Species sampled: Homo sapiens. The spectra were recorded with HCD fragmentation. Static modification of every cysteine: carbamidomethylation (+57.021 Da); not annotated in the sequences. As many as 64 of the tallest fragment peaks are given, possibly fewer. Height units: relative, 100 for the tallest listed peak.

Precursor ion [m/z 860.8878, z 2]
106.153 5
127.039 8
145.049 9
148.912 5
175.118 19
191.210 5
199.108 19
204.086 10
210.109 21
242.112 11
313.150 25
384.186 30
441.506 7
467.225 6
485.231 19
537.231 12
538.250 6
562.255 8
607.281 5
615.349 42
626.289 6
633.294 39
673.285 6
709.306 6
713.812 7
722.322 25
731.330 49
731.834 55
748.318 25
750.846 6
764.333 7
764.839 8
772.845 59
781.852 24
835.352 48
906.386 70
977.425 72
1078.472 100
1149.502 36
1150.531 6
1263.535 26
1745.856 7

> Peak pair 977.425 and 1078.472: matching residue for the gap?
gap=101.047; residue=threonine (T); residue mass=101.048

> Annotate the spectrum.
175.118 [y1 +R]; 562.255 [y5]; 633.294 [y6 +A]; 748.318 [y7 +D]; 835.352 [y8 +S]; 906.386 [y9 +A]; 977.425 [y10 +A]; 1078.472 [y11 +T]; 1149.502 [y12 +A]; 731.330 [y15²⁺ +PTN]; 781.852 [y16²⁺ +T]; 722.322 [y15-H2O²⁺]; 772.845 [y16-H2O²⁺]; 242.112 [b3-H2O]; 199.108 [int TP]; 313.150 [int PTN]; 384.186 [int PTNA]; 485.231 [int PTNAT]; 731.834 [y15²⁺ M+1]

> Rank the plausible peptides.
* ASTPTNATAASDANTGDR | 0.99

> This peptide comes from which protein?
Glycogen synthase kinase-3 beta (GSK3B, P49841), residues 388 to 405.